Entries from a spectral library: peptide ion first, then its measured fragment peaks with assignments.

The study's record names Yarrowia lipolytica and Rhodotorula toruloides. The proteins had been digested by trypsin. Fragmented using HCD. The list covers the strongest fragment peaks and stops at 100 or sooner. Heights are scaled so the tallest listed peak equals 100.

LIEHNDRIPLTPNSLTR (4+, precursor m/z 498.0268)
110.071 6 Imm-H
120.081 4
159.076 5
167.082 4
173.128 4
175.118 9 y1
178.321 6
183.149 3 int(IP-CO)
199.180 26 a2
211.143 4 int(IP)
212.103 16 int(PN)
217.137 13
221.128 13
227.175 8 b2
238.644 3 y4²⁺
240.134 5
245.131 4
249.123 5
259.139 4 y2-NH3
276.166 29 y2
286.141 5
294.181 4 int(PLT-H2O)
306.160 3
312.193 3 int(PLT)
331.182 4 b8³⁺
335.188 16 y6-H2O²⁺
335.680 29 y6-NH3²⁺
344.193 74 y6²⁺
354.201 5
363.536 4 b9³⁺
371.232 4
374.180 4
385.208 5
389.251 19 y3
391.896 4
399.168 4
399.225 9
419.575 4
423.733 3
427.163 4
431.713 4
439.729 13 b7²⁺
451.927 4
465.250 3
470.297 4
474.257 4
476.283 55 y4
482.272 9 int(DRIP)
488.254 8
489.250 9
493.275 3 b4
493.525 5 p-H2O⁴⁺
496.270 55 b8²⁺
520.769 3
529.773 6
530.799 4
538.780 5
539.287 6
544.797 42 b9²⁺
570.627 4
572.314 10 y5-H2O
573.301 15 y5-NH3
576.302 6
576.634 7
582.310 5
587.340 24
590.326 46 y5
595.318 3
600.312 3
601.338 100 b10²⁺
614.332 4
617.357 4
620.004 4
621.304 6
623.335 4
629.854 25
637.865 8
642.856 51 b11-H2O²⁺
651.862 77 b11²⁺
669.366 10 y6-H2O
670.353 29 y6-NH3
687.379 52 y6
710.288 4
738.367 14
739.899 5
746.402 11
747.391 4
750.345 14
757.410 11 b13²⁺
765.363 4
792.428 5
810.447 4
837.437 7
878.444 4 b7
894.456 5
975.497 4
991.530 17 b8
1058.540 4
1076.548 4
1201.657 4
Assignment confidence: high